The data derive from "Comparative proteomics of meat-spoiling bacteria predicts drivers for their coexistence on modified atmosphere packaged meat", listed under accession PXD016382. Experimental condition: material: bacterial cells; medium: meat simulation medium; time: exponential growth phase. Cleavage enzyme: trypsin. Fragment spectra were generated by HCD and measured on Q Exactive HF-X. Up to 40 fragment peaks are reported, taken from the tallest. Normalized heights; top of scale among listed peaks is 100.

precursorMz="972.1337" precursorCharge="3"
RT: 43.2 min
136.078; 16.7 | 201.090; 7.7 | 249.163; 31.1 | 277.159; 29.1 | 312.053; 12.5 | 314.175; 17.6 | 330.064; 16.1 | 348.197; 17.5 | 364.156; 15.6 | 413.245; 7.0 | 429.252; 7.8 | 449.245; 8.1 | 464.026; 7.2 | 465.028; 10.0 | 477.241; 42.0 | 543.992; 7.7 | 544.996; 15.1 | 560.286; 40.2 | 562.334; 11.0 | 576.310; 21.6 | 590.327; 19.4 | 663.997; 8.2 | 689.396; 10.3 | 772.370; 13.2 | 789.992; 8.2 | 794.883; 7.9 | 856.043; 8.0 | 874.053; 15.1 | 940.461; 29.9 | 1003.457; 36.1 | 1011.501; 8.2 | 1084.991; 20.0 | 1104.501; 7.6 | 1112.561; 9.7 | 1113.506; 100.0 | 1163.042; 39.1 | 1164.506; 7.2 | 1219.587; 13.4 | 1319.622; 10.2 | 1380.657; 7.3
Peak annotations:
ion	m/z
y6	560.286
y8	772.370
y10	940.461
y11	1011.501
y14	1380.657
y16²⁺	794.883
y21²⁺	1003.457
y22²⁺	1084.991
y23²⁺	1113.506
y24²⁺	1163.042
y25²⁺	1219.587
y27²⁺	1319.622
b2	277.159
b3	348.197
b4	477.241
b5	590.327
b6	689.396
y23-H2O²⁺	1104.501
a2	249.163
a4	449.245
a5	562.334
internal AE	201.090
internal AEL	314.175
internal YAE	364.156
internal AELV	413.245
imm(Y)	136.078
Possible peptides:
1) IYAELVGYGSTGDAHHMTAPAPN(+0.98)GEGAAR (prob. 90%)
Modifications: deamidation on N23 | Formula: C125H188N36O43S | Precursor mass error: +15.1 ppm | Bonds covered: 13 of 28 | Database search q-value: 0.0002 | Taxon: Brochothrix thermosphacta | Order taken from the database: I1-Y2, G9-D13, A14-H15, H16-T18, P20-A21, P22-N23, G24-R29